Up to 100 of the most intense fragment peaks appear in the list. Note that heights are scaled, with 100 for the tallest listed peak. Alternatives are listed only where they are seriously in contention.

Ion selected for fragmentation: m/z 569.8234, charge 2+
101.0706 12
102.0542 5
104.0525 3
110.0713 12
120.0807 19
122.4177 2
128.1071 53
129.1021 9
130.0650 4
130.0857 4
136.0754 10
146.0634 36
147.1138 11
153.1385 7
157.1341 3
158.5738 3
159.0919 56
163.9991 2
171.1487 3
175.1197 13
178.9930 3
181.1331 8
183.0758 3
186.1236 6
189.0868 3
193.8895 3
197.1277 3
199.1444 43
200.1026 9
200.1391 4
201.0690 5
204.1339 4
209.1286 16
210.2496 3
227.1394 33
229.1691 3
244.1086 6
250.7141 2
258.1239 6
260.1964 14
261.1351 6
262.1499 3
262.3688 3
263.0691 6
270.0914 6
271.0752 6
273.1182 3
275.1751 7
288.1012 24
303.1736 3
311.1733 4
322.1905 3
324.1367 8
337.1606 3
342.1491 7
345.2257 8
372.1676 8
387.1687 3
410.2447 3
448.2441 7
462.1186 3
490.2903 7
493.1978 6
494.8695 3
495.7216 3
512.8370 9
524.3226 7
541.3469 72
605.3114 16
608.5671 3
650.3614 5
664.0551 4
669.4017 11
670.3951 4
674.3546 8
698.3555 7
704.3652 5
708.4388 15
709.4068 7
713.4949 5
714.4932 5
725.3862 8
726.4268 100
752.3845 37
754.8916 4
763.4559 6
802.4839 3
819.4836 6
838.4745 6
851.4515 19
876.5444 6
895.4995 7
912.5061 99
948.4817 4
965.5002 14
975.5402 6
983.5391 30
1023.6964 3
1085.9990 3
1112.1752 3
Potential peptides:
#1 (ac)-LAWGQPVGLR, probability 0.99
Chemical formula: C53H83N15O13
Intensity explained: 54%
Source protein: Glutamine--tRNA ligase (QARS1, P47897)
Protein positions: 630-639
Peak annotations:
- y1 +R, 175.12
- y3 +GL, 345.23
- y5 +PV, 541.35
- y6 +Q, 669.40
- y7 +G, 726.43
- y8 +W, 912.51
- y9 +A, 983.54
- b2 +(ac)-LA, 227.14
- b8, 851.45
- y5-NH3, 524.32
- y7-NH3, 709.41
- y8-NH3++, 448.24
- b2-H2O, 209.13
- a1, 128.11
- a2, 199.14
- internal PV, 197.13
- internal WG, 244.11
- internal AW, 258.12
- internal WGQ, 372.17
- immonium Q, 101.07
- immonium W, 159.09

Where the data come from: Organism: Homo sapiens. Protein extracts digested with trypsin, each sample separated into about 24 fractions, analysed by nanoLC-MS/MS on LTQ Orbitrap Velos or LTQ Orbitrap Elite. Enzyme used for proteolysis: trypsin. Precursor fragmentation: HCD.